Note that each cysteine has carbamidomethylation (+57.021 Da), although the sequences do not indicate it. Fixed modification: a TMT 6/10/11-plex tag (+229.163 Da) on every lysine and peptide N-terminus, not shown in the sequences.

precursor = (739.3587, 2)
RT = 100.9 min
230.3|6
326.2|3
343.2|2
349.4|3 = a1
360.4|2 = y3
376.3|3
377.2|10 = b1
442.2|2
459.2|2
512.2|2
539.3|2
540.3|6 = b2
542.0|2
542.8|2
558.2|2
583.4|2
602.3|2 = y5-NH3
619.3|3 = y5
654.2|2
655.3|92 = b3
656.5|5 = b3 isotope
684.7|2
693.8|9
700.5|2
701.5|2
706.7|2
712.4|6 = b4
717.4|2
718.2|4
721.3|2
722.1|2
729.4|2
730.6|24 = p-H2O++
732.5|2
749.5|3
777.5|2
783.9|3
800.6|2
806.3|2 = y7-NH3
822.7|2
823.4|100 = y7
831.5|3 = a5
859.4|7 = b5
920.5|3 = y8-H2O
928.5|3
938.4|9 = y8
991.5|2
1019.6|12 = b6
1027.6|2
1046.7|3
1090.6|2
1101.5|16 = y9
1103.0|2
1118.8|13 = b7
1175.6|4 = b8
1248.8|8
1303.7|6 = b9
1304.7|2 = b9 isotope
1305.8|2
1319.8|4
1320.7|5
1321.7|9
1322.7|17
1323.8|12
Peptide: FYDGFCVGQR
Confidence in the match: very strong, 99%
PTMs: only the fixed ones; Elemental formula: C64[13C]4H97N16[15N]O18S; Calculated mass: 1476.7023 Da; Precursor error: +0.4 ppm; Explained intensity: 70%; Cleavages seen: 9 of 9; Protein's organism: Paratrimastix pyriformis; Order not fixed by the main ion series: none

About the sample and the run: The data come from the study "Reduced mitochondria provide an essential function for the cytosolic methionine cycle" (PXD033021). The sample derives from Paratrimastix pyriformis. The sample: material: cells; tmt channels: differential centrifugation subcellular fractions (LOPIT). Peptides were produced with trypsin as the protease. The measurements used Orbitrap Fusion as the mass spectrometer and CID for fragmentation. Fragments were measured at unit resolution, so match them within 0.5 m/z.